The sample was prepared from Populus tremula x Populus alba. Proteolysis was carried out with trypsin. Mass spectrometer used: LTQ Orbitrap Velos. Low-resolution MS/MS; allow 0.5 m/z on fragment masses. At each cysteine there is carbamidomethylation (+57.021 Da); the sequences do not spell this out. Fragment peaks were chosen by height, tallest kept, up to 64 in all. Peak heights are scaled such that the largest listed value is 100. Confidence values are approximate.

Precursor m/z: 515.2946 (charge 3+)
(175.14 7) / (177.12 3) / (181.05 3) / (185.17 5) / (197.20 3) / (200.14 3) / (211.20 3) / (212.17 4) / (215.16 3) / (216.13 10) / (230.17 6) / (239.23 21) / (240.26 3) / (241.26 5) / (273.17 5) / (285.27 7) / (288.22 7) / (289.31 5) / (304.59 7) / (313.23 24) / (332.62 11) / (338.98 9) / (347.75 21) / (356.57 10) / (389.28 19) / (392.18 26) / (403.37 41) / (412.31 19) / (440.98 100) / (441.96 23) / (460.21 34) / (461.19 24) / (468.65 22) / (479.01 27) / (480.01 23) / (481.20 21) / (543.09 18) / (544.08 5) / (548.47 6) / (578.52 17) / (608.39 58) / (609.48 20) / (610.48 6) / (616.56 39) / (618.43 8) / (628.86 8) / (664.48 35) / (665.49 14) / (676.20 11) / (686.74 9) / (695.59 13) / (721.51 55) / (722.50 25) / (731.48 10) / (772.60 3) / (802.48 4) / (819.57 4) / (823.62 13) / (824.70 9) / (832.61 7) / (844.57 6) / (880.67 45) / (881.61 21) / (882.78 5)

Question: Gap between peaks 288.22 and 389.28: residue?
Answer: The gap amounts to 101.06; the matching residue is threonine (T) at residue mass 101.05.

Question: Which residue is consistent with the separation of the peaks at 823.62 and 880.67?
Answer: A difference of 57.05 is observed; it matches glycine (G), residue mass 57.02.

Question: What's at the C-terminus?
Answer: It is arginine (R).

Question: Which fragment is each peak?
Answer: y1 +R (175.14), y2 +I (288.22), y3 +T (389.28), y4 +A (460.21), y6 +FG (664.48), y7 +G (721.51), b7 (695.59), b8 +Q (823.62), b9 +G (880.67), b9 2+ (440.98), b11 2+ +FG (543.09), b12 2+ +A (578.52), b13 2+ +T (628.86), b8-H2O 2+ (403.37), b8 2+ or a4 (412.31), y6 isotope (665.49), y7 isotope (722.50), b8 isotope (824.70), b9 isotope (881.61)

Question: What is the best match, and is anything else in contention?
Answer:
#1 SVRPVVGQGFGATIR 0.99

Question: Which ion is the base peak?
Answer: Peak at m/z 440.98, assigned b9 2+: the first 9 residues (SVRPVVGQG), charge 2+.

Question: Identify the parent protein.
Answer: chitinase (POPTR_019G094100, B9IQT0, Populus trichocarpa), residues 221 to 235.

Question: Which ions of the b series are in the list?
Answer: b7, b8, b9, b11, b12 and b13.